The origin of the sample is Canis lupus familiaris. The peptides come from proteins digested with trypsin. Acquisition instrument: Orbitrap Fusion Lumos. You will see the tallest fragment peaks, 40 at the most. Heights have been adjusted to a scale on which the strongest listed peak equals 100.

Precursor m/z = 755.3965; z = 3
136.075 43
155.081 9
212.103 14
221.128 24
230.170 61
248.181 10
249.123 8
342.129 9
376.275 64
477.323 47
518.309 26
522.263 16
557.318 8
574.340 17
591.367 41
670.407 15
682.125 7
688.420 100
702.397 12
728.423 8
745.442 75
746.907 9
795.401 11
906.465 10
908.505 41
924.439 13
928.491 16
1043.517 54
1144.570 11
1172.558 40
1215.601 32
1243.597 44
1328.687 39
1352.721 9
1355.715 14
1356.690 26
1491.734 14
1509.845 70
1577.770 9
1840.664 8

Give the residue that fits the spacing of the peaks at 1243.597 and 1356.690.
They sit 113.093 apart, and that matches leucine or isoleucine (L/I) (residue mass 113.084).

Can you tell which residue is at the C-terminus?
Lysine, written K.

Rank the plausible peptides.
TFLRPSPEDEAIYGPNTK(tmt), firm

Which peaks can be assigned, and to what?
136.075 → imm(Y)
155.081 → int GP
212.103 → int PN
221.128 → a_2
230.170 → whole tag
249.123 → b_2
342.129 → int PED
376.275 → y_1
477.323 → y_2
518.309 → b_4
522.263 → b_9(2+)
574.340 → y_3-17
591.367 → y_3
670.407 → y_4-18
688.420 → y_4
702.397 → b_6
745.442 → y_5
908.505 → y_6
928.491 → b_8
1043.517 → b_9
1144.570 → a_10
1172.558 → b_10
1215.601 → a_11
1243.597 → b_11
1328.687 → a_12
1356.690 → b_12

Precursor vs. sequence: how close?
Error in ppm: -0.5 (calculated m/z 755.3969).

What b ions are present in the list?
b2, b4, b6, b8, b9, b10, b11 and b12.

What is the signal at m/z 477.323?
The signal at m/z 477.323 is annotated y_2: the last 2 residues (TK), charge 1+.

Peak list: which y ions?
y1, y2, y3, y4, y5 and y6.